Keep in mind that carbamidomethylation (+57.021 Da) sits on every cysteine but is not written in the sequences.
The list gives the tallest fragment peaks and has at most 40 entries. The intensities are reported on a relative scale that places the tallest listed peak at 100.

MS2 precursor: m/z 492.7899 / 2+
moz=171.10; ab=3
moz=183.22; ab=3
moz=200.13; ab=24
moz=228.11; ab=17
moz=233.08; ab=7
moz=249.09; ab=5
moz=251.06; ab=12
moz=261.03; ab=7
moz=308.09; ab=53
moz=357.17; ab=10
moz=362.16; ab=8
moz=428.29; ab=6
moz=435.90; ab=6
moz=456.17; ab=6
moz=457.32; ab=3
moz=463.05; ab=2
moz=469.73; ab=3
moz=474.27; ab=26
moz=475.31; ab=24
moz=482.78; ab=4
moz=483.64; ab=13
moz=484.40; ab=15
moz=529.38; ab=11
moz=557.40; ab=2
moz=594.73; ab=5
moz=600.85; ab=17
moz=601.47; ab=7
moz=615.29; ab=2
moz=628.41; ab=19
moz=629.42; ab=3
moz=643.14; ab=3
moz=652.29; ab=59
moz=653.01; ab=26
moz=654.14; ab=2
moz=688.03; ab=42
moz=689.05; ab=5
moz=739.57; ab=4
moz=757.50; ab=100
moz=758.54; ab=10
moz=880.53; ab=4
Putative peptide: NIEVTPALK, 0.99
Molecular formula: C44H77N11O14; Calculated monoisotopic mass: 983.5651 Da; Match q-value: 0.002; Measured neutral mass: 983.565 Da
Peak assignments:
200.13: a2
228.11: b2
357.17: b3
435.90: y8 2+
456.17: b4
457.32: b4 isotope
483.64: p-H2O 2+
529.38: y5
557.40: b5
628.41: y6
629.42: y6 isotope
739.57: y7-H2O
757.50: y7
758.54: y7 isotope

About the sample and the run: Material from Bacillus subtilis subsp. subtilis str. 168 was analysed. Recorded for this sample: strain: 168 trp+; material: cells (intracellular proteins); extract: Lys-C digest; method: LTQ Orbitrap Elite, CID. Fragmentation by CID. The fragment scans are low resolution (about ±0.5 m/z).